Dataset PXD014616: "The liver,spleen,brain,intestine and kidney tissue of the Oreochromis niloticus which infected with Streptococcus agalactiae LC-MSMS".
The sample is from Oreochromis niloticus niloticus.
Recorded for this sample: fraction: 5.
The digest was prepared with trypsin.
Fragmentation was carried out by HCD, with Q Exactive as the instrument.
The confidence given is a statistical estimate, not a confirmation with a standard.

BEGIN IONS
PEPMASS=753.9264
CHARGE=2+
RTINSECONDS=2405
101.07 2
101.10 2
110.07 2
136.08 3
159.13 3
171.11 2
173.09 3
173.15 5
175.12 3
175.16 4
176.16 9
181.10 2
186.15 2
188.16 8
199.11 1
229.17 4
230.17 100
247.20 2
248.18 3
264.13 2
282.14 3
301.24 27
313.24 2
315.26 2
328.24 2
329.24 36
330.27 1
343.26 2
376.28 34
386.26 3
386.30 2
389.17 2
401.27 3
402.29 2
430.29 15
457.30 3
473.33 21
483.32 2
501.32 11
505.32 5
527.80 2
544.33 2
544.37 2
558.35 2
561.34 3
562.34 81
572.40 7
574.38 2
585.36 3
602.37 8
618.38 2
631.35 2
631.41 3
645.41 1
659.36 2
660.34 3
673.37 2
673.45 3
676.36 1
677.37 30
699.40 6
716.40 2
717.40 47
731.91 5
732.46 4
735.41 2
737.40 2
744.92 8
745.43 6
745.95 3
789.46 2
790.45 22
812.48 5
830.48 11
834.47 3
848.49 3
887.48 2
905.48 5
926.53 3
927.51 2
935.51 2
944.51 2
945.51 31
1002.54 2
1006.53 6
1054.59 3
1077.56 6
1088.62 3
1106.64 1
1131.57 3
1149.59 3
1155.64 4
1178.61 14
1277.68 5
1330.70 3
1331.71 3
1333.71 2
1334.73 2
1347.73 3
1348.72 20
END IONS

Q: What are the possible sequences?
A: (tmt)-VTATDIN(deam)GEK(tmt) (prob. 0.99)

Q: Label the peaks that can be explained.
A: 376.28 (y1+), 505.32 (y2+), 562.34 (y3+), 677.37 (y4+), 790.45 (y5+), 905.48 (y6+), 1006.53 (y7+), 1077.56 (y8+), 1178.61 (y9+), 329.24 (b1+), 430.29 (b2+), 501.32 (b3+), 602.37 (b4+), 717.40 (b5+), 830.48 (b6+), 945.51 (b7+), 1002.54 (b8+), 1131.57 (b9+), 544.33 (y3-H2O+), 659.36 (y4-H2O+), 660.34 (y4-NH3+), 887.48 (y6-H2O+), 483.32 (b3-H2O+), 927.51 (b7-H2O+), 301.24 (a1+), 402.29 (a2+), 473.33 (a3+), 574.38 (a4+), 744.92 (p-H2O++), 173.09 (int(TA)), 389.17 (int(TATD)), 230.17 (cleaved tag)

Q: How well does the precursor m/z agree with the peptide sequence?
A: Taking 753.9244 as the calculated m/z, the error equals +2.6 ppm.